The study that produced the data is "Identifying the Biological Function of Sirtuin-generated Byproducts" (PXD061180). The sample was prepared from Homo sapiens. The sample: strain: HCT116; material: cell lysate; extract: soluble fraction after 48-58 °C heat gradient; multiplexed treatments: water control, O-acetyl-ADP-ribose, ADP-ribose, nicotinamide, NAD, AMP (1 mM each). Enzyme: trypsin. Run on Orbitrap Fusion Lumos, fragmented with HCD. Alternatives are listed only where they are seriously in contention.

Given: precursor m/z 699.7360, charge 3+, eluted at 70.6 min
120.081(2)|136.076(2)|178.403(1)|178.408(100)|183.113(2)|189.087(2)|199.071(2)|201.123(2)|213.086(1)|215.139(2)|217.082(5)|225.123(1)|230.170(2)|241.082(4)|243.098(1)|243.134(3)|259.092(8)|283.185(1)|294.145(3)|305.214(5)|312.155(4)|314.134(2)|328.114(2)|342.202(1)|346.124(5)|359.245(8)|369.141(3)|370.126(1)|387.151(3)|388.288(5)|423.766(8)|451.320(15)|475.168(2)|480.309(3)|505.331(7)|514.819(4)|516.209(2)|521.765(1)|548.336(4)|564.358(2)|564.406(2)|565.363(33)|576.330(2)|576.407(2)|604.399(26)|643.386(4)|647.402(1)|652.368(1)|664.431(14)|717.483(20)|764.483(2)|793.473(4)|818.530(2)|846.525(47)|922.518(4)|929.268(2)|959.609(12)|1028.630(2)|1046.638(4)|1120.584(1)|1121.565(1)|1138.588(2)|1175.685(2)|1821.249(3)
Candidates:
* (tmtpro)-SLVIEISEEEVNK(tmtpro) | secure
Elemental formula: C80[13C]14H159N17[15N]4O31
Backbone bonds with an ion: 11 of 12
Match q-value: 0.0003
Termini: one end was not made by the enzyme
Residues the ladder does not order: S1-L2
Ion assignments: 451.32 -> y1, 565.36 -> y2, 283.19 -> y2^2, 664.43 -> y3, 793.47 -> y4, 922.52 -> y5, 1138.59 -> y7, 505.33 -> b2, 604.40 -> b3, 717.48 -> b4, 846.53 -> b5, 959.61 -> b6, 1046.64 -> b7, 1175.69 -> b8, 548.34 -> y2-NH3, 647.40 -> y3-NH3, 1120.58 -> y7-H2O, 1121.57 -> y7-NH3, 1028.63 -> b7-H2O, 576.41 -> a3, 818.53 -> a5, 183.11 -> internal-IS-H2O, 189.09 -> internal-SE-CO, 199.07 -> internal-SE-H2O, 201.12 -> internal-IS, 215.14 -> internal-IE-CO, 217.08 -> internal-SE, 225.12 -> internal-IE-H2O, 241.08 -> internal-EE-H2O, 243.13 -> internal-IE, 259.09 -> internal-EE, 328.11 -> internal-SEE-H2O, 342.20 -> internal-VIE, 346.12 -> internal-SEE, 475.17 -> internal-SEEE, 305.21 -> tag ion